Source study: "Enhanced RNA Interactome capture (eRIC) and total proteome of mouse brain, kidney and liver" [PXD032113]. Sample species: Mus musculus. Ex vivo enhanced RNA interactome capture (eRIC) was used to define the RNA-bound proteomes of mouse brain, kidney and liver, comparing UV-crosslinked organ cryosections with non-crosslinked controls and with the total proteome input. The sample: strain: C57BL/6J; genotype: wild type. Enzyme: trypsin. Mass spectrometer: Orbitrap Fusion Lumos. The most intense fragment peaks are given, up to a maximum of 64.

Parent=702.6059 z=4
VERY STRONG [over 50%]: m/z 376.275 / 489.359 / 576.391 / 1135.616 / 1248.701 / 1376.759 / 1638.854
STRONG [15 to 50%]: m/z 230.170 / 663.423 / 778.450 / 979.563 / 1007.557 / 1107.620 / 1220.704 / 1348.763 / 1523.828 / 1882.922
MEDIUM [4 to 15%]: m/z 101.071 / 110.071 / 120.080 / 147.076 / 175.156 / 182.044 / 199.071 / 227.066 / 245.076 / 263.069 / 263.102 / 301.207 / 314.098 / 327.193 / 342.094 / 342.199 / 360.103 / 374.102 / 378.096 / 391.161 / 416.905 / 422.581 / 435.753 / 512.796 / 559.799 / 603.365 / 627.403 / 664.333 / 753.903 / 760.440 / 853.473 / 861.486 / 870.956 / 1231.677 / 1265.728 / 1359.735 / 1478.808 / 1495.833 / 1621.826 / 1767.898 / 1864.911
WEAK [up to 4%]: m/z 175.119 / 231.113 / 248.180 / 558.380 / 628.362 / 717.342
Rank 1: (tmt)-ASTRPQHQIQFDEDM(ox)DSSLK(tmt) (confident)
Modified residues: a TMT 6/10/11-plex tag on the N-terminus, oxidation on M15 and a TMT 6/10/11-plex tag on K20; Elemental formula: C113[13C]8H193N31[15N]2O41S; Monoisotopic mass: 2806.3962 Da; Explained intensity: 91%; Backbone bonds with an ion: 15 of 19; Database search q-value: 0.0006; Measured neutral mass: 2806.394 Da; Residues the ladder does not order: S2-Q6
Ions assigned: 376.28 = y1; 1135.62 = b8; 1376.76 = b10; 1638.85 = b12; 489.36 = y2; 1248.70 = b9; 576.39 = y3; 663.42 = y4; 1007.56 = b7; 230.17 = whole tag; 1107.62 = a8; 1882.92 = b14; 1220.70 = a9; 778.45 = y5; 979.56 = a7; 1348.76 = a10; 1523.83 = b11; 1621.83 = b12-NH3; 1767.90 = b13; 263.07 = int(DM(ox)); 559.80 = b8-NH3^2; 1864.91 = b14-H2O; 120.08 = imm(F); 1495.83 = a11; 245.08 = int(DE); 760.44 = y5-H2O; 1359.74 = b10-NH3; 263.10 = int(FD); 360.10 = int(DED); 435.75 = b6^2; 861.49 = y6-CH4SO; 416.91 = b9^3; 1231.68 = b9-NH3; 853.47 = b6-NH3; 101.07 = imm(Q); 301.21 = b1; 753.90 = b11-NH3^2; 391.16 = int(QFD); 110.07 = imm(H); 378.10 = int(DM(ox)D); 342.09 = int(DED-H2O); 227.07 = int(DE-H2O); 558.38 = y3-H2O; 628.36 = b4-NH3